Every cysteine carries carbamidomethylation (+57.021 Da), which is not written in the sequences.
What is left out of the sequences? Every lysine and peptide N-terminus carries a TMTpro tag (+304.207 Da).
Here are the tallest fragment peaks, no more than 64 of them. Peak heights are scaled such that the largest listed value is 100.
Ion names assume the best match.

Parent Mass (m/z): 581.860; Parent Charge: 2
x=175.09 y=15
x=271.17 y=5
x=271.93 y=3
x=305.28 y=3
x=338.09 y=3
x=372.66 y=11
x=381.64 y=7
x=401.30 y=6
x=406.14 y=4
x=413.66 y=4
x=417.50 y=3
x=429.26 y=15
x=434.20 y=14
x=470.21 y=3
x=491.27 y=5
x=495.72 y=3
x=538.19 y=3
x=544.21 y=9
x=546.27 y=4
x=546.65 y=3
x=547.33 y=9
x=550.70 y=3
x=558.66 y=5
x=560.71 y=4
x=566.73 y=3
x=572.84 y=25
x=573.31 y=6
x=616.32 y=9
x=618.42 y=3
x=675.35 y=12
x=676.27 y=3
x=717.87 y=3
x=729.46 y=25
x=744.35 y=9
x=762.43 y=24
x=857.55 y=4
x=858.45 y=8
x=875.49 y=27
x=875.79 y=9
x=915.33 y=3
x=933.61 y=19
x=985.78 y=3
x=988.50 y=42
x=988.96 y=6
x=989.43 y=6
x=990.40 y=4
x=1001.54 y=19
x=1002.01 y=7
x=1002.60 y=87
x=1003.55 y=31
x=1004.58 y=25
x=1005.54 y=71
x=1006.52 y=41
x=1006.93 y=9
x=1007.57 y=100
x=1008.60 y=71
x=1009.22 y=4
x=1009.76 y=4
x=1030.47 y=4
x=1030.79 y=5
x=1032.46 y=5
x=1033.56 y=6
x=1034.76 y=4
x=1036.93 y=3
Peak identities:
175.09  y1
271.17  y2-NH3
401.30  y3
406.14  a1
434.20  b1
470.21  y4-H2O
547.33  b2
572.84  prec-H2O^2
616.32  y5
675.35  b3
676.27  b3+i
729.46  y6
744.35  b4-H2O
762.43  b4
857.55  b5-H2O
858.45  b5-NH3
875.49  b5
988.50  b6
Peptide: EIQSLLR
Certainty: 99%
Formula: C45[13C]7H92N12[15N]2O15; Calculated monoisotopic mass: 1161.7042 Da; Matched intensity: 27%; Bonds covered: 6 of 6; Source protein: Putative DNA-binding protein (KY5_4075c, A0A291QCA2); Taxon: Streptomyces formicae; Precursor neutral mass: 1161.705 Da; Order taken from the database: none

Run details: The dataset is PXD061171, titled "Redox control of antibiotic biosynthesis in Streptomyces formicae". Taxon: Streptomyces formicae. Sample conditions: material: whole-cell biomass; medium: SFM agar; time: 5 days growth. Proteins were proteolysed with trypsin. Setup: Orbitrap Eclipse, CID. The fragment scans are low resolution (about ±0.5 m/z).